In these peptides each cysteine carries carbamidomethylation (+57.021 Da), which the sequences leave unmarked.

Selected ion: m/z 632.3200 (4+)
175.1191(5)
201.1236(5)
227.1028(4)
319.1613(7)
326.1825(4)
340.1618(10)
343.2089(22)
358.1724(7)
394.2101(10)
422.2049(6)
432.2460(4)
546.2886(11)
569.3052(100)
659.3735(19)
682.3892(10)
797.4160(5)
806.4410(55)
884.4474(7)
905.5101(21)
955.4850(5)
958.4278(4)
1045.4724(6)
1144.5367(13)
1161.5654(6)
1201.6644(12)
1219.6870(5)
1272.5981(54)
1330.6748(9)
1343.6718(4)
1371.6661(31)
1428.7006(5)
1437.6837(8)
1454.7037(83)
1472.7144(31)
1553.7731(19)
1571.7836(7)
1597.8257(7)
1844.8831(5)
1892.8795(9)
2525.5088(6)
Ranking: {"VDDHGVLHGDVQVTVASDIPEPAR": "near certain, 99%"}
Chemical formula: C108H172N32O38; Theoretical neutral mass: 2525.2510 Da; Matched intensity: 65%; Backbone bonds with an ion: 12 of 23; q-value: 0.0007; Protein: Beta-galactosidase (lacZ, A0A7H8UJY5); Location: 863-886; Protein's organism: Enterobacter cloacae; Observed mass: 2525.251 Da; Order taken from the database: V1-D10, P20-E21, P22-A23
Marked peaks:
y5 569.31
b14-H2O 1454.70
b12 1272.60
b14 1472.71
b13 1371.67
y3 343.21
b15-H2O 1553.77
b11 1144.54
y6 682.39
b15 1571.78
y8 884.45
b10 1045.47
b18 1844.88
y1 175.12
y9 955.49
int(VT) 201.12
y7 797.42
int(PE) 227.10
y3-NH3 326.18
a13 1343.67

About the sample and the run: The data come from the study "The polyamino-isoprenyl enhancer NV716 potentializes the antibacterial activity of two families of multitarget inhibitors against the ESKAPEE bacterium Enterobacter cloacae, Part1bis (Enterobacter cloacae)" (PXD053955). In terms of species, the sample is from Enterobacter cloacae. Conditions of this sample: strain: ATCC 23355; material: cell lysate; extract: streptavidin enrichment of click-labelled proteins. The proteins underwent trypsin digestion. MS used: Q Exactive Plus. Where isotope peaks gave a fragment's charge, it was converted to its singly charged m/z.